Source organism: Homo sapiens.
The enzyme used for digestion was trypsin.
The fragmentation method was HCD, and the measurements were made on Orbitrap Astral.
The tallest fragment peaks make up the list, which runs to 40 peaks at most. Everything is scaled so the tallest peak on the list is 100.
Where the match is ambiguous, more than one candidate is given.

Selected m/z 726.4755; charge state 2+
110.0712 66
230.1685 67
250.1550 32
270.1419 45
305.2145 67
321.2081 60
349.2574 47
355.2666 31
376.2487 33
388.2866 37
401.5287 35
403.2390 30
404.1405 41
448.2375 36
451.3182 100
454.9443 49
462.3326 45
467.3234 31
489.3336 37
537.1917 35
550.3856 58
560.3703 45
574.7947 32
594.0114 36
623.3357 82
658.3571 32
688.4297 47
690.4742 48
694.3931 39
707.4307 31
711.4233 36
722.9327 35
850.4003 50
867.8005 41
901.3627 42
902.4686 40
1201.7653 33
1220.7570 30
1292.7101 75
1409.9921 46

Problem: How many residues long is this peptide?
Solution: Its length is 8 residues.

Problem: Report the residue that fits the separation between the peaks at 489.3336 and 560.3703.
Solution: The step is 71.0367; alanine (A) has residue mass 71.0371 and matches it.

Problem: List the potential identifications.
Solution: [+304.2071]-AIAQITVK[+304.2071]
Confidence: 99%
Other possibilities: nothing close

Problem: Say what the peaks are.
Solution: {"451.3182": "y1+", "550.3856": "y2+", "376.2487": "b1+", "489.3336": "b2+", "560.3703": "b3+", "688.4297": "b4+", "305.2145": "whole tag"}

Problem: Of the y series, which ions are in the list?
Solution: y1 and y2.